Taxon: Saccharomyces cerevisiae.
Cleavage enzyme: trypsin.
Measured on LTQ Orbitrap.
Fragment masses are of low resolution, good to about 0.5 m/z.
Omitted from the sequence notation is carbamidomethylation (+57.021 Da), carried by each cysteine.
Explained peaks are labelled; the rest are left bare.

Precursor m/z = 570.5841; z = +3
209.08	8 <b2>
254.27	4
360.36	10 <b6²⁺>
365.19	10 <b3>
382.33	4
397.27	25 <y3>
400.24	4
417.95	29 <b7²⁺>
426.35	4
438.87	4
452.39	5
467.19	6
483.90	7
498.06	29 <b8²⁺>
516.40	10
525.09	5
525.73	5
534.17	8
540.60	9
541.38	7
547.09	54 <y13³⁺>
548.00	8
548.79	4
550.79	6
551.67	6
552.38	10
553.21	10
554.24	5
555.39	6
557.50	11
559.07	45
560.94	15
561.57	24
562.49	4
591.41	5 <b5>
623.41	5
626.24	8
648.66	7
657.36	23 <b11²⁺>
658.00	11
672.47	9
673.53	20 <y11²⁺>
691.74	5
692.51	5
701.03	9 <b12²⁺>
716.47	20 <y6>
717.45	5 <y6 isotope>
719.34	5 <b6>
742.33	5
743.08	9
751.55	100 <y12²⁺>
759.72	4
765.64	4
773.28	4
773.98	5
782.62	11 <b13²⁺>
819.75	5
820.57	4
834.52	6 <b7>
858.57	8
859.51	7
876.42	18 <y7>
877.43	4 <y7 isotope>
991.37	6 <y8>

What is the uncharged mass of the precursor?
Evaluating 3 × (m/z − 1.00728) gives 1708.730 Da.

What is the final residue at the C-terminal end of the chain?
Lysine, written K.

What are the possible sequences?
  AHRPEQDCFGDSYK [0.99]

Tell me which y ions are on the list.
y3, y6, y7, y8, y11, y12 and y13.

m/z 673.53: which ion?
m/z 673.53 is y11²⁺: the last 11 residues (PEQDCFGDSYK), charge 2+.

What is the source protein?
3',5'-cyclic-nucleotide phosphodiesterase 2 (PDE2, P06776), residues 434 to 447.

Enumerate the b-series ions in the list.
b2, b3, b5, b6, b7, b8, b11, b12 and b13.